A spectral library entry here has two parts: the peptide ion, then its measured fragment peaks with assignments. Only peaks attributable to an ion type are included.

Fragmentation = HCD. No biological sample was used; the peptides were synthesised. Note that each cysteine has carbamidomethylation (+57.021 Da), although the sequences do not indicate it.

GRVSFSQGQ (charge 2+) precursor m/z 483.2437
120.081:2 (imm. F)
130.050:8 (y1-17)
147.076:47 (y1)
186.087:5 (y2-18)
187.071:20 (y2-17)
197.104:7 (b2-17)
204.098:79 (y2)
214.130:23 (b2)
216.098:7 (SQ internal)
313.197:10 (b3)
314.145:5 (y3-18)
315.129:8 (y3-17)
332.157:13 (y3)
381.700:4 (b7^2)
400.230:15 (b4)
401.697:4 (b8-17^2)
402.159:9 (y4-17)
410.209:13 (b8^2)
419.187:35 (y4)
474.237:28 (prec-18^2)
474.733:55 (prec-17^2)
519.306:3 (a5)
547.299:71 (b5)
549.233:2 (y5-17)
566.258:8 (y5)
634.331:32 (b6)
653.294:6 (y6)
735.336:5 (y7-17)
745.365:2 (b7-17)
752.358:23 (y7)
762.390:100 (b7)
801.403:4 (b8-18)
802.389:6 (b8-17)
819.410:61 (b8)
Match confidence: high

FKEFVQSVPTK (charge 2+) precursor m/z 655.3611
120.081:5 (imm. F)
129.102:64 (y1-18)
130.086:2 (y1-17)
147.113:8 (y1)
199.107:2 (PT internal)
248.161:5 (y2)
259.144:3 (b2-17)
276.171:77 (b2)
327.201:5 (y3-18)
345.213:100 (y3)
376.187:1 (EFV internal)
387.202:5 (b3-18)
405.213:33 (b3)
444.282:10 (y4)
504.279:2 (KEFV internal)
524.283:2 (a4)
531.313:17 (y5)
552.281:11 (b4)
581.827:33 (y10^2)
641.361:2 (y6-18)
646.361:35 (prec-18^2)
651.350:19 (b5)
659.371:33 (y6)
758.442:24 (y7)
761.400:1 (b6-18)
779.411:9 (b6)
866.440:4 (b7)
905.511:39 (y8)
947.492:8 (b8-18)
948.481:4 (b8-17)
965.510:41 (b8)
1034.553:94 (y9)
Match confidence: high

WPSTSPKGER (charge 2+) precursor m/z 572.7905
159.091:8 (imm. W)
175.119:4 (y1)
256.145:5 (a2)
284.140:5 (b2)
313.187:2 (SPK internal)
361.183:1 (y3)
371.169:2 (b3)
422.219:2 (y8-18^2)
431.225:8 (y8^2)
470.745:2 (y9-18^2)
479.751:49 (y9^2)
559.251:1 (b5)
563.784:20 (prec-18^2)
564.278:100 (prec-17^2)
586.331:6 (y5)
673.362:5 (y6)
774.407:6 (y7)
861.443:17 (y8)
958.494:13 (y9)
Match confidence: high

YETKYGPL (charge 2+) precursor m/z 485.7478
136.076:27 (imm. Y)
229.155:5 (y2)
253.119:2 (b4-17^2)
265.118:46 (a2)
286.177:2 (y3)
293.113:57 (b2)
394.162:3 (b3)
449.241:4 (y4)
450.236:2 (TKYG internal)
476.742:64 (prec-18^2)
577.336:7 (y5)
660.368:2 (y6-18)
678.382:100 (y6)
742.342:3 (b6)
789.419:5 (y7-18)
807.427:17 (y7)
Match confidence: high

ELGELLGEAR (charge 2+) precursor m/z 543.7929
112.087:1 (imm. R-17)
158.093:4 (y1-17)
159.077:6 (GE-28 internal)
171.113:4 (LG internal)
175.119:20 (y1)
187.071:79 (GE internal)
199.181:5 (LL-28 internal)
215.139:100 (a2)
225.123:32 (b2-18)
227.175:3 (LL internal)
229.130:10 (y2-17)
243.134:18 (b2)
246.156:58 (y2)
258.108:4 (GEA internal)
272.160:3 (a3)
282.145:7 (b3-18)
284.197:1 (LLG internal)
300.155:34 (b3)
358.172:2 (y3-17)
371.192:3 (LGEA internal)
375.199:6 (y3)
401.203:1 (a4)
411.187:21 (b4-18)
413.240:4 (LGEL internal)
415.194:9 (y4-17)
429.198:4 (b4)
432.220:92 (y4)
524.273:2 (b5-18)
527.293:1 (y5-18)
528.279:5 (y5-17)
641.362:2 (y6-17)
658.388:56 (y6)
769.421:2 (y7-18)
787.432:9 (y7)
826.442:3 (y8-18)
827.432:3 (y8-17)
844.453:71 (y8)
957.536:2 (y9)
Match confidence: high